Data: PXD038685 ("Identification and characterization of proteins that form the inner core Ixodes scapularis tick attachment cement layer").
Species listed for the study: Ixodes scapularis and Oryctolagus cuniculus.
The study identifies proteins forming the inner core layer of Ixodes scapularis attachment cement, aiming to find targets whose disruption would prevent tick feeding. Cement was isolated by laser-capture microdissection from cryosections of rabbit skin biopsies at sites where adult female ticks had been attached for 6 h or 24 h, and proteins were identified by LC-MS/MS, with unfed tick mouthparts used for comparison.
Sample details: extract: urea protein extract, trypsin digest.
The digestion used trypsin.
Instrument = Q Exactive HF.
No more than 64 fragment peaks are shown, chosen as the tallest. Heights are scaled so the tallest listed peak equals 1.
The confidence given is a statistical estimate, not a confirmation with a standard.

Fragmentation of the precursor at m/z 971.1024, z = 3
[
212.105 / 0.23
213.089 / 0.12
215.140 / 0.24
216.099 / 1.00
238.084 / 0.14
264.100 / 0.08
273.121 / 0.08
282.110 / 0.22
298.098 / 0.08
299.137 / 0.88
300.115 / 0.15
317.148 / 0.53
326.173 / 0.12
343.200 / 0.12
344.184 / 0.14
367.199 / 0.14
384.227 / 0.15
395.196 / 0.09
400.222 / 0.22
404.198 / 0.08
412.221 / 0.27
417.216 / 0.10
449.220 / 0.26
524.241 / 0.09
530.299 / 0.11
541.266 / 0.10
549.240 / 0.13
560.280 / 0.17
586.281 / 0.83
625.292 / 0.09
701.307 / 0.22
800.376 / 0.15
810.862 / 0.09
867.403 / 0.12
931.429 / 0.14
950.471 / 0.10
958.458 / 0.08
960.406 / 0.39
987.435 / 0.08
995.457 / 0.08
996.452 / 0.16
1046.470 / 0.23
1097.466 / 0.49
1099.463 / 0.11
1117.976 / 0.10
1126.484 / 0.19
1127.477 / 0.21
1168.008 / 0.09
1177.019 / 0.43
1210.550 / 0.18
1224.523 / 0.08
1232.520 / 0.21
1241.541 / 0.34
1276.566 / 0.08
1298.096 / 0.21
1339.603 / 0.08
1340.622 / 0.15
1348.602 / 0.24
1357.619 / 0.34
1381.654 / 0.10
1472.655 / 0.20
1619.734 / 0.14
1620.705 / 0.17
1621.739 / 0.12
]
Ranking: {"SQTLETC[Carbamidomethyl]TEELFDFLHC[Carbamidomethyl]VDHC[Carbamidomethyl]AAK": "confident"}
Modified residues: carbamidomethylation on C7, carbamidomethylation on C17 and carbamidomethylation on C21
Precursor error: +7.9 ppm
Explained intensity: 71%
Backbone bonds with an ion: 17 of 23
Precursor neutral mass: 2910.285 Da
Identified fragments: [(216.10, "b2"), (299.14, "b3-H2O"), (586.28, "y5"), (317.15, "b3"), (1097.47, "y9"), (1177.02, "y19++"), (960.41, "y8"), (1241.54, "y20++"), (1357.62, "y11"), (412.22, "b4-H2O"), (449.22, "y4"), (1348.60, "y22++"), (215.14, "int. TL"), (1046.47, "y17++"), (701.31, "y6"), (1298.10, "y21++"), (1232.52, "y20-H2O++"), (1472.66, "y12"), (1126.48, "y18++"), (1210.55, "y10"), (300.12, "b3-NH3"), (800.38, "y7"), (931.43, "y15++"), (344.18, "int. TLE"), (1619.73, "y13"), (549.24, "y9++"), (326.17, "int. TLE-H2O"), (343.20, "int. QTL"), (541.27, "b5-H2O"), (1117.98, "y18-NH3++"), (1168.01, "y19-H2O++"), (298.10, "int. HC[Carbamidomethyl]"), (987.44, "y16-NH3++"), (1339.60, "y11-H2O")]